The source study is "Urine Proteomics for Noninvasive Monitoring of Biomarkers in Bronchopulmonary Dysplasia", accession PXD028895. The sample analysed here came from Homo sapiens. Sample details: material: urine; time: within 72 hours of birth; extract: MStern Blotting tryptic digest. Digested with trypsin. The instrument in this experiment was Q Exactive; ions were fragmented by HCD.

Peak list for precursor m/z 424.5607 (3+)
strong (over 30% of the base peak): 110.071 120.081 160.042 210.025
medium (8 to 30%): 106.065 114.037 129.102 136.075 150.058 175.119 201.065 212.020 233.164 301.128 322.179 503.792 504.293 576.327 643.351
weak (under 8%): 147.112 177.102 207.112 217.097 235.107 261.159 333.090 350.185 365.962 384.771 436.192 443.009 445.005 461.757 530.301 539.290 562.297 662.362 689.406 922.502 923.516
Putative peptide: HPNSFIC(cam)LKR
Match confidence: 0.99
Chemical formula: C56H90N18O14S; Monoisotopic mass: 1270.6605 Da; Mass error: -0.1 ppm; Matched intensity: 32%; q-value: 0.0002; Protein match: Mimecan (OGN, P20774); Location: 282-291; Observed mass: 1270.660 Da
Interpreted peaks:
m/z 110.071: immonium H
m/z 120.081: immonium F
m/z 175.119: y1
m/z 436.192: b4
m/z 576.327: y4
m/z 689.406: y5
m/z 923.516: y7